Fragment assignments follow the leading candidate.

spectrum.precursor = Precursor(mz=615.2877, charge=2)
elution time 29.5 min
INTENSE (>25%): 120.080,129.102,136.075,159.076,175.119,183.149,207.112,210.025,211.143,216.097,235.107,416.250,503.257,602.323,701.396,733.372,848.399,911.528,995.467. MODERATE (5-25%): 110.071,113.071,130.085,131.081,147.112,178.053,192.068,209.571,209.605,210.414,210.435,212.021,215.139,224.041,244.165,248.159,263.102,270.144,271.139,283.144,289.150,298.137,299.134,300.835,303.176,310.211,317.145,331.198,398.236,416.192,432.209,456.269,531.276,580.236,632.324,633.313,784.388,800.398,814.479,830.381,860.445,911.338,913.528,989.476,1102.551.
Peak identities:
  120.080 immonium F
  129.102 y1-H2O
  130.085 y1-NH3
  136.075 immonium Y
  147.112 y1
  207.112 a2
  235.107 b2
  248.159 y2
  270.144 int PAT
  398.236 y4-H2O
  416.192 y8-NH3(2+)
  416.250 y4
  531.276 y5
  580.236 b5-H2O
  632.324 y6
  733.372 y7
  830.381 y8-H2O
  848.399 y8
  995.467 y9
First choice: AYFDTTDPATK
Confidence in the match: high, 99%
Formula: C55H80N12O20
Mass error: -0.3 ppm
Explained intensity: 41%
Backbone bonds with an ion: 8 of 10
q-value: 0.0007
Looks chimeric with: TGGTPLVVAEGAR (2+, m/z 614.34): b2 159.076, y1 175.119, b3 216.097, y3 303.176, b4 317.145, y5 503.257, y6 602.323, y7 701.396, y8 814.479, y9 911.528

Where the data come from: The digest was prepared with trypsin. Instrument of acquisition: Q Exactive HF.